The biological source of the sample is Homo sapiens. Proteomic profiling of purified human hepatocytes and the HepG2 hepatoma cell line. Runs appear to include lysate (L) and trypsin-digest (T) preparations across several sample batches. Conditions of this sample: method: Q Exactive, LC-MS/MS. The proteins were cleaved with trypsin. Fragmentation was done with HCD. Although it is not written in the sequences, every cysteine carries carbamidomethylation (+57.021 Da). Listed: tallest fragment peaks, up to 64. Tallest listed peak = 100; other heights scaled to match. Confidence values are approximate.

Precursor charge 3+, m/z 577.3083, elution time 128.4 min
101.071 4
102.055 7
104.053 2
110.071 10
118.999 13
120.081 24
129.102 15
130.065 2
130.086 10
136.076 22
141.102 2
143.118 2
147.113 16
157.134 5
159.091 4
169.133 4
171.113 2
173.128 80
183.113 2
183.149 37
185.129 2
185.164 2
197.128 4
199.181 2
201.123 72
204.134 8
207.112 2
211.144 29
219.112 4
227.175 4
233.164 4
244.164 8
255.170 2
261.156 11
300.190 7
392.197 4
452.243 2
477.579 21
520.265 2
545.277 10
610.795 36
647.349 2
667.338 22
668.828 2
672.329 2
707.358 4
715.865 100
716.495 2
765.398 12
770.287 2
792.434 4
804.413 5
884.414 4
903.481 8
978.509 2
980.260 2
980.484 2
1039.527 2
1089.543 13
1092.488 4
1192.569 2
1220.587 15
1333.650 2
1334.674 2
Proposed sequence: SLVPLMGEVRQQMGGK
Conf.: 0.99
Modifications: none | Bonds covered: 11 of 15
Marked peaks:
101.071 4 imm Q
102.055 7 imm E
104.053 2 imm M
110.071 10 ?
118.999 13 ?
120.081 24 ?
129.102 15 y1-18
130.065 2 ?
130.086 10 y1-17
136.076 22 ?
141.102 2 ?
143.118 2 ?
147.113 16 y1
157.134 5 ?
159.091 4 ?
169.133 4 internal-VP-28
171.113 2 ?
173.128 80 a2
183.113 2 b2-18
183.149 37 internal-PL-28
185.129 2 ?
185.164 2 ?
197.128 4 internal-VP
199.181 2 ?
201.123 72 b2
204.134 8 y2
207.112 2 ?
211.144 29 internal-PL
219.112 4 ?
227.175 4 ?
233.164 4 ?
244.164 8 ?
255.170 2 ?
261.156 11 y3
300.190 7 b3
392.197 4 y4
452.243 2 y8^2
477.579 21 y13^3
520.265 2 ?
545.277 10 y10^2
610.795 36 y11^2
647.349 2 ?
667.338 22 y12^2
668.828 2 ?
672.329 2 ?
707.358 4 y13-17^2
715.865 100 y13^2
716.495 2 ?
765.398 12 y14^2
770.287 2 ?
792.434 4 ?
804.413 5 y7
884.414 4 ?
903.481 8 y8
978.509 2 ?
980.260 2 ?
980.484 2 ?
1039.527 2 ?
1089.543 13 y10
1092.488 4 ?
1192.569 2 ?
1220.587 15 y11
1333.650 2 ?
1334.674 2 ?